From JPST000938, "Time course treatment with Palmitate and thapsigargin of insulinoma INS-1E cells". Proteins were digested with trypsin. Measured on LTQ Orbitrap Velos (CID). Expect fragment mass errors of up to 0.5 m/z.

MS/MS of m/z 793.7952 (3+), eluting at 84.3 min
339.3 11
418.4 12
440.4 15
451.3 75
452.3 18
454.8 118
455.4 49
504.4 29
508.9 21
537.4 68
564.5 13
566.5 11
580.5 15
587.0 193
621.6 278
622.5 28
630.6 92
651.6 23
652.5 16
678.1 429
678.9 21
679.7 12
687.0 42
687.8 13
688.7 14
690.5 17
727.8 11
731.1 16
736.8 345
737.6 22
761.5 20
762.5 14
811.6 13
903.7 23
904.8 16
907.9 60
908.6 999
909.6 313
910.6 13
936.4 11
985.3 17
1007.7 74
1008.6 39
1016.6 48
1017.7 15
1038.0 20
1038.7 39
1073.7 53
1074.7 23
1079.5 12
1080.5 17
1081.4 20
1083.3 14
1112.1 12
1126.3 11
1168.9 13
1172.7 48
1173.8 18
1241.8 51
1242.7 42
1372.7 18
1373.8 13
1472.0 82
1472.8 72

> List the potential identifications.
* (+304.21)-QLEDLLGVSLVPC(+57.02)SLK(+304.21) (near certain, 99%)

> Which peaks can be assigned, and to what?
908.6 (y5); 678.1 (b10-H2O²⁺); 736.8 (b11²⁺); 909.6 (y5 isotope); 621.6 (b9-H2O²⁺); 587.0 (b8²⁺); 454.8 (y5²⁺); 630.6 (b9²⁺); 1472.0 (b11); 451.3 (y1); 1007.7 (y6); 1472.8 (b11 isotope); 537.4 (b7²⁺); 1073.7 (b7); 1241.8 (b9-H2O); 1016.6 (b6); 1172.7 (b8); 687.0 (b10²⁺); 1008.6 (y6 isotope); 504.4 (y6²⁺); 903.7 (b5); 1074.7 (b7 isotope); 651.6 (y3); 508.9 (b6²⁺); 452.3 (y1 isotope); 1173.8 (b8 isotope); 904.8 (b5 isotope); 1017.7 (b6 isotope)

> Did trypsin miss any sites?
No, none.

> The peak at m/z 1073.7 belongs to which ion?
The peak at m/z 1073.7 belongs to b7, i.e. the first 7 residues (QLEDLLG), charge 1+.